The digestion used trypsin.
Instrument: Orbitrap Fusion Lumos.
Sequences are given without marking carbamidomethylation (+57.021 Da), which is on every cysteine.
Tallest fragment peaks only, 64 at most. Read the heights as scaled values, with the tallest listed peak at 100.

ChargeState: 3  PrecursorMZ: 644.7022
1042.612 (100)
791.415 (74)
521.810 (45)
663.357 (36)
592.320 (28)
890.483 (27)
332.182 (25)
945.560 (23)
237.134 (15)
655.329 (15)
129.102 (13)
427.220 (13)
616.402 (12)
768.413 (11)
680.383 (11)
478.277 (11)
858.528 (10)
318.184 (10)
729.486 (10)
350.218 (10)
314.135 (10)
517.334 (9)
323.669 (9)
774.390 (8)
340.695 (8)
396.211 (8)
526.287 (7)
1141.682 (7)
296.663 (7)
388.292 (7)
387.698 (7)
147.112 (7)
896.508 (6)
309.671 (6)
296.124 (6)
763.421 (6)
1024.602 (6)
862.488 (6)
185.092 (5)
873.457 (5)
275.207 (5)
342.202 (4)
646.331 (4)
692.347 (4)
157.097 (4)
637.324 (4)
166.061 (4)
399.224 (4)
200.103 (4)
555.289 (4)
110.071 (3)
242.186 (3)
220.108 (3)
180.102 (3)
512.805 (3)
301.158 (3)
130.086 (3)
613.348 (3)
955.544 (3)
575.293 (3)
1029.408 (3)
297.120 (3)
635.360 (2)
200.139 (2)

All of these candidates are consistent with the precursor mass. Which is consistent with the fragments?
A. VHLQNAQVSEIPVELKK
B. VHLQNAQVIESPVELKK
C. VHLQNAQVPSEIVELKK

C - VHLQNAQVPSEIVELKK.

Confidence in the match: 99%
What each peak is: 110.07 = immonium H, 129.10 = y1-18, 130.09 = y1-17, 147.11 = y1, 157.10 = PS-28 internal, 185.09 = PS internal, 200.10 = AQ internal, 237.13 = b2, 242.19 = LK internal, 275.21 = y2, 296.12 = PSE-18 internal, 296.66 = b5^2, 314.14 = PSE internal, 323.67 = b6-17^2, 332.18 = b6^2, 342.20 = EIV internal, 350.22 = b3, 387.70 = b7-17^2, 388.29 = y3, 396.21 = b7^2, 427.22 = PSEI internal, 478.28 = b4, 512.81 = y9-18^2, 517.33 = y4, 521.81 = y9^2, 526.29 = PSEIV internal, 575.29 = b5-17, 592.32 = b5, 616.40 = y5, 635.36 = a6, 646.33 = b6-17, 655.33 = PSEIVE internal, 663.36 = b6, 729.49 = y6, 763.42 = a7, 774.39 = b7-17, 791.42 = b7, 858.53 = y7, 862.49 = a8, 873.46 = b8-17, 890.48 = b8, 945.56 = y8, 1024.60 = y9-18, 1042.61 = y9, 1141.68 = y10